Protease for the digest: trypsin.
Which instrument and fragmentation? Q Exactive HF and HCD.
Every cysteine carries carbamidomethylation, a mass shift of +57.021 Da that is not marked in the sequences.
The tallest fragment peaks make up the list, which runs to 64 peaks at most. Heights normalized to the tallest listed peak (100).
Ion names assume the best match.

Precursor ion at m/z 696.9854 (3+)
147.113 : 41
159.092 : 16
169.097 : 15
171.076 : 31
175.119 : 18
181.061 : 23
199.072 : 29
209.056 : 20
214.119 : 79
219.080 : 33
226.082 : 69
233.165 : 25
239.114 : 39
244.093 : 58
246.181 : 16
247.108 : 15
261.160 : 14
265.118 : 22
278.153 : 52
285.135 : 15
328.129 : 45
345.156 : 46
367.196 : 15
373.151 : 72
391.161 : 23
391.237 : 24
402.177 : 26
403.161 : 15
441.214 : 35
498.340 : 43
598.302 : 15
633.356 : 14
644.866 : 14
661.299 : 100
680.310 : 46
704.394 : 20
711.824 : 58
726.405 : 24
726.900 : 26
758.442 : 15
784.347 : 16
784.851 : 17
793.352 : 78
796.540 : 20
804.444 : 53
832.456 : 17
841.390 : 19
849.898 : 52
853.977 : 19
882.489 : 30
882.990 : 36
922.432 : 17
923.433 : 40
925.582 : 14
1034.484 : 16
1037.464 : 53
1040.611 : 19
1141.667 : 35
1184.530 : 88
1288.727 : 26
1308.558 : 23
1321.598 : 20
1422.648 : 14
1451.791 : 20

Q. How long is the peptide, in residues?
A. A total of 16 residues.

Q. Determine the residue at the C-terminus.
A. Lysine (K)

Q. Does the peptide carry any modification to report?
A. The answer is no.

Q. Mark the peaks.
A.
147.113  y1
226.082  b2-H2O
233.165  FL-CO internal
239.114  TH internal
244.093  b2
247.108  YT-H2O internal
261.160  FL internal
265.118  YT internal
278.153  y2
285.135  HF internal
373.151  b3-H2O
391.161  b3
391.237  y3
402.177  YTH internal
403.161  EIC internal
661.299  y10²⁺
680.310  y5
711.824  y11²⁺
784.347  y12-H2O²⁺
784.851  y12-H2O²⁺+i
793.352  y12²⁺
841.390  y13-NH3²⁺
849.898  y13²⁺
922.432  y7
923.433  y14²⁺
1037.464  y8
1184.530  y9
1321.598  y10
1422.648  y11

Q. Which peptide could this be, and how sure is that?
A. ENFLYTHFDEICEIMK
Reliability: 99%
Probably co-isolated: VNLGVGVYFTDEGKIPLLR (3+, m/z 697.39): y1 175.119, b2 214.119, y4 498.340, y7 796.540, y8 925.582, y9 1040.611, y11 1288.727, y12 1451.791